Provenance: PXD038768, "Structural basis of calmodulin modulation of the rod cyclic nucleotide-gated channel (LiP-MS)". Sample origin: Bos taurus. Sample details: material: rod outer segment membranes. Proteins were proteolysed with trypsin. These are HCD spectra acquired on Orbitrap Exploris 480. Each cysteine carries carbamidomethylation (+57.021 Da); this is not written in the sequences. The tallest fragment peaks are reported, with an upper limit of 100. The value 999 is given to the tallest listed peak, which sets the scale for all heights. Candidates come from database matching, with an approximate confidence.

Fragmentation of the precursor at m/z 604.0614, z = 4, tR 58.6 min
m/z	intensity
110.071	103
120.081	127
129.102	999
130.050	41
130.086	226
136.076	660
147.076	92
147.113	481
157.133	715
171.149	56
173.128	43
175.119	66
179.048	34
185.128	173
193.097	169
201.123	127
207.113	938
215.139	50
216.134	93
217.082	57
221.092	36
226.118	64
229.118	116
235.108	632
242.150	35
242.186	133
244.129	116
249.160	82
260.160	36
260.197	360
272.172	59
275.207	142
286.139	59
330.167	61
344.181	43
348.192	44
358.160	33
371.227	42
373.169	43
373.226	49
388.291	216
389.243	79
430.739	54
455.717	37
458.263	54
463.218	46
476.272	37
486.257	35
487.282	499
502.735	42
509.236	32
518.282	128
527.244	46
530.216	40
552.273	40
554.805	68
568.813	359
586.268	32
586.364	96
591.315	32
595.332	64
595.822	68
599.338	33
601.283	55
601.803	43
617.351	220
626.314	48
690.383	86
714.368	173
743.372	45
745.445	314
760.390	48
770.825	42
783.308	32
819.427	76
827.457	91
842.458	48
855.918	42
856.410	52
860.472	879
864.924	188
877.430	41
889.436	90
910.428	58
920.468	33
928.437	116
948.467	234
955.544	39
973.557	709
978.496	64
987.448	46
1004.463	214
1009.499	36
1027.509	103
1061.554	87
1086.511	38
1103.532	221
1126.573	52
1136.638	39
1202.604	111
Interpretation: ALGDLSKPGDGTVVVDEQQDNKK
Match probability: 0.99
Molecular formula: C101H169N29O39
Calculated monoisotopic mass: 2412.2132 Da
Precursor mass error: +1.3 ppm
Explained intensity: 29%
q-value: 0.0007
Protein match: Sodium/potassium/calcium exchanger 1 (SLC24A1, Q28139)
Taxon: Bos taurus
Peptide ends: one end was not made by the enzyme
Stretches of unproven order: A1-L2, D4-K7, P8-V13, Q18-N21
Annotation:
y1-H2O	129.102
y1-NH3	130.086
y1	147.113
a2	157.133
b2	185.128
b3	242.150
y4-NH3^2	244.129
y2	275.207
int LGD	286.139
int GDLS	373.169
y8^2	502.735
int PGDGTV	527.244
y9^2	552.273
y10^2	601.803
y6-NH3	743.372
y6	760.390
y16-H2O^2	855.918
y16-NH3^2	856.410
y16^2	864.924
y7	889.436
y8	1004.463
y9-NH3	1086.511
y9	1103.532
y10	1202.604